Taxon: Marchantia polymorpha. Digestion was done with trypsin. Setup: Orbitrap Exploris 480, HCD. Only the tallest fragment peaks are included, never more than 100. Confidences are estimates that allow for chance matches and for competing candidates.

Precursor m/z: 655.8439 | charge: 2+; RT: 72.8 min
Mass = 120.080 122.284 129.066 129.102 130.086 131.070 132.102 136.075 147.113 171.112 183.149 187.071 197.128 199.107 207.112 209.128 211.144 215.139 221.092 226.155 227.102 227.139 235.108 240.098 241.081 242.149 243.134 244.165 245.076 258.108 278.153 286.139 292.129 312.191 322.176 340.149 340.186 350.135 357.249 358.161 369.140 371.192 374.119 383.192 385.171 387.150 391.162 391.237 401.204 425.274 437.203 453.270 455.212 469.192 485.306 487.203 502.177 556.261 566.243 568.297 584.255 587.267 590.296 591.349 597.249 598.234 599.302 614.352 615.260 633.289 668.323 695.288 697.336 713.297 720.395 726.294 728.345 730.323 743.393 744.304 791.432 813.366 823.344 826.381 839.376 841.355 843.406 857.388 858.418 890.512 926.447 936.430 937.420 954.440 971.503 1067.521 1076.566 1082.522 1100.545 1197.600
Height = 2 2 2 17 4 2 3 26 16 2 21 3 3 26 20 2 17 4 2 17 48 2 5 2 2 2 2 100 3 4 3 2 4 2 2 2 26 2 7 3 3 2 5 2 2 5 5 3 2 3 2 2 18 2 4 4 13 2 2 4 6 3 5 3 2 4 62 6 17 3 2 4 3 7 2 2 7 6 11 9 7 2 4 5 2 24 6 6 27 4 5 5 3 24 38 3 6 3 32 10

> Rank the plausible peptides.
LPELDEEQIPK
Confidence in the match: 0.99

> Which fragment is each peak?
147.113 [y1 +K]; 244.165 [y2 +P]; 357.249 [y3 +I]; 485.306 [y4 +Q]; 614.352 [y5 +E]; 743.393 [y6 +E]; 858.418 [y7 +D]; 971.503 [y8 +L]; 1100.545 [y9 +E]; 1197.600 [y10 +P]; 599.302 [y10^2]; 211.144 [b2 +LP]; 340.186 [b3 +E]; 453.270 [b4 +L]; 568.297 [b5 +D]; 697.336 [b6 +E]; 826.381 [b7 +E]; 954.440 [b8 +Q]; 1067.521 [b9 +I]; 129.102 [y1-H2O]; 130.086 [y1-NH3]; 226.155 [y2-H2O]; 227.139 [y2-NH3]; 590.296 [y10-H2O^2]; 322.176 [b3-H2O]; 936.430 [b8-H2O]; 937.420 [b8-NH3]; 183.149 [a2]; 312.191 [a3]; 425.274 [a4]; 926.447 [a8]; 199.107 [internal PE-CO]; 215.139 [internal EL-CO]; 227.102 [internal PE]; 240.098 [internal EQ-H2O]; 242.149 [internal QI]; 243.134 [internal EL]; 245.076 [internal DE]; 258.108 [internal EQ]; 340.149 [internal ELD-H2O]; 358.161 [internal ELD]; 369.140 [internal EEQ-H2O]; 371.192 [internal EQI]; 374.119 [internal DEE]; 387.150 [internal EEQ]; 455.212 [internal PELD]; 487.203 [internal ELDE]; 502.177 [internal DEEQ]; 584.255 [internal PELDE]; 713.297 [internal PELDEE]
Probably co-isolated: AYGEVAETVIMK, 2+, precursor 655.83. Ions: 235.108 [b2]; 278.153 [y2]; 292.129 [b3]; 391.237 [y3]; 591.349 [y5]; 720.395 [y6]; 791.432 [y7]; 1076.566 [y10]